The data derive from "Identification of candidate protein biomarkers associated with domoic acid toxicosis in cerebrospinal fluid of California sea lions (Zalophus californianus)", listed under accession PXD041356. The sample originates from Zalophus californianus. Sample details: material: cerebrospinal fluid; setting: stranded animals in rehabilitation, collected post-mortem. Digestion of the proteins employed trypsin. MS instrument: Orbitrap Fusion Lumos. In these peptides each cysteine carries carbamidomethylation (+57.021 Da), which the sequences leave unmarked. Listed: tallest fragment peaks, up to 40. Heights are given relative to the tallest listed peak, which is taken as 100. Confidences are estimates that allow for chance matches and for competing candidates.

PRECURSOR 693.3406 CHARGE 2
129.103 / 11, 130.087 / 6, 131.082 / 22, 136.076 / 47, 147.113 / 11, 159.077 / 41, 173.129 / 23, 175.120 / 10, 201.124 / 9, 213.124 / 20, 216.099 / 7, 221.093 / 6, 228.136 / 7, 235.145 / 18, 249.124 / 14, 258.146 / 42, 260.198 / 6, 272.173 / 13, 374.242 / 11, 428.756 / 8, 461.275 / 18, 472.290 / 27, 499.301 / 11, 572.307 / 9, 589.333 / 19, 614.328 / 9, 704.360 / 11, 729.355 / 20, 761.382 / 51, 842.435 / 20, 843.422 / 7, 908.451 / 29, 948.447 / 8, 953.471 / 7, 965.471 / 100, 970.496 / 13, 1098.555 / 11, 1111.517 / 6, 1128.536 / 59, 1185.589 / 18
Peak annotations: 129.103 = y1-H2O | 130.087 = y1-NH3 | 131.082 = a2 | 136.076 = Imm-Y | 147.113 = y1 | 159.077 = b2 | 216.099 = internal QS | 221.093 = internal YG | 228.136 = internal NL | 258.146 = b3 | 260.198 = y2 | 374.242 = y3 | 461.275 = y4 | 572.307 = y5-NH3 | 589.333 = y5 | 704.360 = y6 | 761.382 = y7 | 908.451 = y8 | 948.447 = y9-NH3 | 965.471 = y9 | 1111.517 = y10-NH3 | 1128.536 = y10
Match: SAVYGFGDQSNLK
Assignment confidence: 99%
Competing matches: none close
Modifications: none
Formula: C61H92N16O21
Calculated monoisotopic mass: 1384.6623 Da
Precursor error: +3.1 ppm
Intensity explained: 67%
Backbone bonds with an ion: 11 of 12
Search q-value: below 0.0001
Species: Zalophus californianus
Residues whose order the peaks leave open: S1-A2